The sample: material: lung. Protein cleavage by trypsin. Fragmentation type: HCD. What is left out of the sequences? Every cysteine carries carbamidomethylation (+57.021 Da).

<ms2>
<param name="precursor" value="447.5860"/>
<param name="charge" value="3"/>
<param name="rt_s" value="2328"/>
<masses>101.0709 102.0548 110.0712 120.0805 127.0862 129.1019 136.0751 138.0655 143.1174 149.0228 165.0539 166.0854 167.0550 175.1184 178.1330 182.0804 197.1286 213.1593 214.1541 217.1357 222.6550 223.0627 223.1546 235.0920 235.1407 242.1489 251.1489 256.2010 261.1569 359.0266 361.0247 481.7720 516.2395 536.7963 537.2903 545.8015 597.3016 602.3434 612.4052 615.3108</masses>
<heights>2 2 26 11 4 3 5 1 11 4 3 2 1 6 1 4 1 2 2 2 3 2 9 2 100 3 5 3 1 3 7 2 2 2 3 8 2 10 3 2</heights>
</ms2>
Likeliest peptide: HLQLFEELRR
Estimated confidence: 0.99
Runners-up: none
Formula: C60H97N19O16
Theoretical neutral mass: 1339.7361 Da
Matched intensity: 33%
Backbone bonds with an ion: 5 of 9
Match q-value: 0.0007
Neutral mass: 1339.736 Da
Termini: one end was not made by the enzyme
Matched peaks:
  101.0709 imm(Q)
  102.0548 imm(E)
  110.0712 imm(H)
  120.0805 imm(F)
  175.1184 y1
  222.6550 y3^2
  223.1546 a2
  251.1489 b2
  481.7720 y7^2
  536.7963 y8-18^2
  537.2903 y8-17^2
  545.8015 y8^2
  602.3434 y9^2